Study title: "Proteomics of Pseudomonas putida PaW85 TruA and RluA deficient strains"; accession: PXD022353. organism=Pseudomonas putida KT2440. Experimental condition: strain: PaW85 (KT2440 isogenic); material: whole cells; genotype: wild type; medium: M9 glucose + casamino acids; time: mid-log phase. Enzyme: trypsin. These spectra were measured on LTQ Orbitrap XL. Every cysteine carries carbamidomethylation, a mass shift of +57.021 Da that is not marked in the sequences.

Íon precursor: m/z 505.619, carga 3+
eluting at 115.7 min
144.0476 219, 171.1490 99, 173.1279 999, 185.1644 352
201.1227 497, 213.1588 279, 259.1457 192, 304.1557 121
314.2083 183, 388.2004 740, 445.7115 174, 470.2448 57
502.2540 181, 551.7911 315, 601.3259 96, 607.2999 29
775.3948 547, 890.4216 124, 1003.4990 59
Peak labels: 470.24 y4; 607.30 y5; 304.16 y5^2; 775.39 y7; 388.20 y7^2; 890.42 y8; 445.71 y8^2; 1003.50 y9; 502.25 y9^2; 551.79 y10^2; 601.33 y11^2; 201.12 b2; 314.21 b3; 173.13 a2; 185.16 int(LV-CO); 213.16 int(LV)
What it could be:
  SILVVLDPAHAHSR: 99%
Share of listed intensity explained: 90%; Protein match: Universal stress protein family (PP_2187, Q88KV2); Position in protein: 6-19; Measured neutral mass: 1513.835 Da; Residues whose order the peaks leave open: S1-I2, P8-A9, A11-R14